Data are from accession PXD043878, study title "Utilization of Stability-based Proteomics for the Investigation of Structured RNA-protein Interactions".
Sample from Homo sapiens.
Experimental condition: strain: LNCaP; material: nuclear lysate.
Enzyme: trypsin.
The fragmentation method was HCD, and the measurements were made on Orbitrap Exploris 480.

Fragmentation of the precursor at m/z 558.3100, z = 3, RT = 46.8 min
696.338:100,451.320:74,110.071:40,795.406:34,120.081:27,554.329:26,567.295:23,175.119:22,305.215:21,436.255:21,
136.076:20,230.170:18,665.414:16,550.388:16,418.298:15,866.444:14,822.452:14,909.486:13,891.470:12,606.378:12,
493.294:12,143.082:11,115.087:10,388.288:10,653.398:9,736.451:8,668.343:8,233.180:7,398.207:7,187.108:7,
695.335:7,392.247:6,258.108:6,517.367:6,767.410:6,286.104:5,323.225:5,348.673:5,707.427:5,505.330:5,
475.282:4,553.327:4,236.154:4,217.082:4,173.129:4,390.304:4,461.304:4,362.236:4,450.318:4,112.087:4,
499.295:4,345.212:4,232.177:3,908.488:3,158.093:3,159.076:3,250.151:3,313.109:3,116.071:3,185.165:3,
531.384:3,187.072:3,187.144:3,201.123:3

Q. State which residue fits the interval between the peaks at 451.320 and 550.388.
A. Observed difference: 99.068. Matching residue: valine (V). Residue mass: 99.068.

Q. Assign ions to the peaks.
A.
m/z 451.320: y1
m/z 550.388: y2
m/z 665.414: y3
m/z 736.451: y4
m/z 436.255: b1
m/z 567.295: b2
m/z 696.338: b3
m/z 795.406: b4
m/z 866.444: b5
m/z 668.343: a3
m/z 767.410: a4
m/z 115.087: int. AA-CO
m/z 143.082: int. AA
m/z 159.076: int. AD-CO
m/z 187.072: int. AD
m/z 258.108: int. AAD
m/z 305.215: whole tag

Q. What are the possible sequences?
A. (tmtpro)-MMEVAAADVK(tmtpro)
Match confidence: high

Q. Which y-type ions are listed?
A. y1, y2, y3 and y4.